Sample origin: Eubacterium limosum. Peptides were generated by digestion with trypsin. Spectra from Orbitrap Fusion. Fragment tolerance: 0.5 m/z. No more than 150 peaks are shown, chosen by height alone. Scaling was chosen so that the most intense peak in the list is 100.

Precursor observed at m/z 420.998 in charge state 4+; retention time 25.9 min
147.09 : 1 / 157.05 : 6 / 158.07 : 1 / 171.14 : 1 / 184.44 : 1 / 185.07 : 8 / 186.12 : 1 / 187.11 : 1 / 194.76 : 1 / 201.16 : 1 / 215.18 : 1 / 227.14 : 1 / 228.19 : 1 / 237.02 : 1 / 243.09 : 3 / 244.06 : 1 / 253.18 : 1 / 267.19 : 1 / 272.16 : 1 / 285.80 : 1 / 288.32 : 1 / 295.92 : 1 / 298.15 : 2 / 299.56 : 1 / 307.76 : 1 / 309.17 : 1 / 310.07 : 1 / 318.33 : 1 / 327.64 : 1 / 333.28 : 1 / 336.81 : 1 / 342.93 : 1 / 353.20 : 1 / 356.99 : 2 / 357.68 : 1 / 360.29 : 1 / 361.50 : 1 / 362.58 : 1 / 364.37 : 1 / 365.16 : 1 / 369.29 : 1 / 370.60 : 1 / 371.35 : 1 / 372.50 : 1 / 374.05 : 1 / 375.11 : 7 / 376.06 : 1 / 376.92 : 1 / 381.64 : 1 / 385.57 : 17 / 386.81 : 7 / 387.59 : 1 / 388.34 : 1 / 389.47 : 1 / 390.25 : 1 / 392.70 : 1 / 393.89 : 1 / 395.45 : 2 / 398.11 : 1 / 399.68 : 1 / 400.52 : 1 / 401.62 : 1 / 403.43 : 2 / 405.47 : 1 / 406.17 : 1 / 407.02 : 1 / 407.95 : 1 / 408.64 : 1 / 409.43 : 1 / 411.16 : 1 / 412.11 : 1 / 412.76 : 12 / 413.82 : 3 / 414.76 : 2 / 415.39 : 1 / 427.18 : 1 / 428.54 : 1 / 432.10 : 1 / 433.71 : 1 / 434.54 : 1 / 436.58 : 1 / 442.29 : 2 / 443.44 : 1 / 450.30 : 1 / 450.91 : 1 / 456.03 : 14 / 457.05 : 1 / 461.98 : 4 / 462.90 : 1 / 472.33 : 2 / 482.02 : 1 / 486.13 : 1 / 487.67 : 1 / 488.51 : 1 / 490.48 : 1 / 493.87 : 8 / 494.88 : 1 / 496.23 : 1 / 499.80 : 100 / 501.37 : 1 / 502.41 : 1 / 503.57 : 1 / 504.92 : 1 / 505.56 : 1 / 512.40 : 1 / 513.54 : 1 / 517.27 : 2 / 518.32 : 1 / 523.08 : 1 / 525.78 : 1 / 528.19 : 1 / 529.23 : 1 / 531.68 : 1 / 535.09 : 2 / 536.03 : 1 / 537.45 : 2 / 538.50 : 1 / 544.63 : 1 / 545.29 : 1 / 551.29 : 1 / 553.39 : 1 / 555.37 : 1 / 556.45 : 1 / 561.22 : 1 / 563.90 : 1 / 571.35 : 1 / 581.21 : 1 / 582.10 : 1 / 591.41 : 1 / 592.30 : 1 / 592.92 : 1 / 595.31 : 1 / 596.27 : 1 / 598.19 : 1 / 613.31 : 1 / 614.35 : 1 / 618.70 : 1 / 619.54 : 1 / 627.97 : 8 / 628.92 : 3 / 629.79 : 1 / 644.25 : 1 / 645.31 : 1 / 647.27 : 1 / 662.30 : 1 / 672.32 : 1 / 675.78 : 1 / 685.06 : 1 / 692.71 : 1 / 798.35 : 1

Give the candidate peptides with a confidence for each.
* ALLEADANLRPELKK | 0.99

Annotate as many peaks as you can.
517.27 y4; 385.57 y6++; 442.29 y7++; 535.09 y9++; 356.99 y9+++; 627.97 y11++; 461.98 y12+++; 185.07 b2; 157.05 a2; 456.03 b9++ or y12-H2O+++; 499.80 y8++ or y13+++; 518.32 y4 M+1

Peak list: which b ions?
b2.